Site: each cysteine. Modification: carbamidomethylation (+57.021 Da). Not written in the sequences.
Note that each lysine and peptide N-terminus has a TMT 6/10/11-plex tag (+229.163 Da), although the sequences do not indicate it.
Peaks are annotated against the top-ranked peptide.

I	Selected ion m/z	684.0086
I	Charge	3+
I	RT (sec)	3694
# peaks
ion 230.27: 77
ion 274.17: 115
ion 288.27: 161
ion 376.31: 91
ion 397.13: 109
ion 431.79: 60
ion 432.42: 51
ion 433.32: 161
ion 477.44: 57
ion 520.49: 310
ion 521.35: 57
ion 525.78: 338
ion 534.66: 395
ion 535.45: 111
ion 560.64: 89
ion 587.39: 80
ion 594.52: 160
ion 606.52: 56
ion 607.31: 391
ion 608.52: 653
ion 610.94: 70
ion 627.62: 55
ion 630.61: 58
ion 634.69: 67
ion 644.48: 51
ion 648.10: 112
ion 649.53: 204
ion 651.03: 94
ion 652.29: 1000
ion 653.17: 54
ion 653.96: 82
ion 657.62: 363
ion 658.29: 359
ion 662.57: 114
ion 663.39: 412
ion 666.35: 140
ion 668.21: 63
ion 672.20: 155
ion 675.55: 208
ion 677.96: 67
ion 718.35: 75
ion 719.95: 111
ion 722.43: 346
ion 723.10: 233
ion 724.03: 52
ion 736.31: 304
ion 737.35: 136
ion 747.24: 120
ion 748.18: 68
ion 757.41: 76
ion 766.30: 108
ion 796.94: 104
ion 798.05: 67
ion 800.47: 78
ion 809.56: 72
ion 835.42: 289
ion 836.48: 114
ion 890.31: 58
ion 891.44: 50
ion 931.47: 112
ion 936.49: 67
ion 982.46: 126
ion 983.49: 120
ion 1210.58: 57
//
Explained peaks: [(652.29, "y10(2+)"), (608.52, "b9(2+)"), (534.66, "b8(2+)"), (607.31, "y4"), (657.62, "b10(2+)"), (722.43, "b11(2+)"), (525.78, "b8-18(2+)"), (736.31, "y5"), (835.42, "y6"), (433.32, "y2"), (737.35, "y5 isotope"), (982.46, "y7"), (747.24, "b5"), (836.48, "y6 isotope"), (931.47, "b7"), (766.30, "b12(2+)"), (376.31, "y1"), (560.64, "y8(2+)"), (587.39, "b4"), (800.47, "b13-18(2+)"), (718.35, "y5-18"), (809.56, "b13(2+)"), (748.18, "b5 isotope"), (677.96, "prec-18(3+)")]
Top candidate: NN(+0.98)GACPSHFVESSGK (0.80) / N(+0.98)NGACPSHFVESSGK (0.15)
The site of the modification is ambiguous.
Source protein: 40S ribosomal protein S19-1 (PAPYR_9405, A0ABQ8UC38) | Location: 94-108 | Taxon: Paratrimastix pyriformis | Precursor neutral mass: 2049.004 Da

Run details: Sample: Paratrimastix pyriformis. Conditions of this sample: material: cells; tmt channels: differential centrifugation subcellular fractions (LOPIT). The protease used was trypsin. Acquisition: CID on Orbitrap Fusion. MS2 resolution: low (0.5 m/z tolerance).